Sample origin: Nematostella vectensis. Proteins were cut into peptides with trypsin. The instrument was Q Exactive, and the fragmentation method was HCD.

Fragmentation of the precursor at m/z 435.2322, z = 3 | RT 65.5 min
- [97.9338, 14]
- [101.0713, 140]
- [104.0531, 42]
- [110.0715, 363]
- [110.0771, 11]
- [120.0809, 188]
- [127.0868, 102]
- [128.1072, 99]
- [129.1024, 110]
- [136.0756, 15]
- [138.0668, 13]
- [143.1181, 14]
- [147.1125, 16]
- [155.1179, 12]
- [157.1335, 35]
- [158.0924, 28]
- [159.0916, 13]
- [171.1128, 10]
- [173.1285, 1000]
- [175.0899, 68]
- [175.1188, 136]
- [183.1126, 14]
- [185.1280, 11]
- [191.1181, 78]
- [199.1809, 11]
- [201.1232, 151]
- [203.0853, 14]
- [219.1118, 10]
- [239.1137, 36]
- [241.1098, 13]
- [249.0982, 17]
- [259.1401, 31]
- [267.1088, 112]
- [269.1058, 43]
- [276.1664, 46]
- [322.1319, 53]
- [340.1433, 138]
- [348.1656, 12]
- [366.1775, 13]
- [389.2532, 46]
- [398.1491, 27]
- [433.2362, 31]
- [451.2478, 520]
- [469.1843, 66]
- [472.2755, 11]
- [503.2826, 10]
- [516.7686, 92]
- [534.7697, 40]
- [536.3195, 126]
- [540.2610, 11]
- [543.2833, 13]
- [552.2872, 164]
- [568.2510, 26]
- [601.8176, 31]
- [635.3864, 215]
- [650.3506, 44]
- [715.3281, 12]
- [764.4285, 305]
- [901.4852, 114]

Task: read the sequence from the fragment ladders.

Since the precursor at m/z 435.2322 has charge 3+, its neutral mass is 1302.675 Da.

y ions in order from the C-terminus, measured from water plus a proton (19.018):
y1 175.1188: +156.1010 = R
y2 276.1664: +101.0476 = T
y3 389.2532: +113.0868 = L/I
y4 536.3195: +147.0663 = F
y5 635.3864: +99.0669 = V
y6 764.4285: +129.0421 = E
y7 901.4852: +137.0567 = H
Beyond the last y ion, up to the whole peptide (MH+): 402.20 = residues left unassigned

The b series goes from the N-terminus, and its starting value is a proton (1.007):
b2 201.1232: +200.1159 = a gap consistent with L/I + S, or T + V
b 540.2610: +339.1378 = residues left unassigned

Joining the ladders at b 201.1232 and y 901.4852: 202.08 = a gap consistent with A + M, or T + T

Result: [200.1159][202.08]HEVFLTR, incomplete where a mass is shown. Mass does not tell L from I, so L stands for either.

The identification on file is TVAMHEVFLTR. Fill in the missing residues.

The gap of 200.1159 is TV, calculated 200.116.
The gap of 202.08 is AM, calculated 202.078.
Calculated mass 1302.675 Da; observed 1302.675 Da.

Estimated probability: 99%
Identified fragments:
104.05: Imm-M
110.07: Imm-H
120.08: Imm-F
143.12: internal VA-CO
158.09: y1-NH3
171.11: internal VA
173.13: a2
175.09: internal AM-CO
175.12: y1
183.11: b2-H2O
201.12: b2
203.09: internal AM
239.11: internal HE-CO
241.11: internal MH-CO
249.10: internal HE-H2O
259.14: y2-NH3
267.11: internal HE
269.11: internal MH
276.17: y2
340.14: internal AMH
348.17: internal HEV-H2O
366.18: internal HEV
389.25: y3
398.15: internal MHE
451.25: y7++
469.18: internal AMHE
516.77: y8++
536.32: y4
540.26: b5
543.28: y9-H2O++
552.29: y9++
601.82: y10++
635.39: y5
764.43: y6
901.49: y7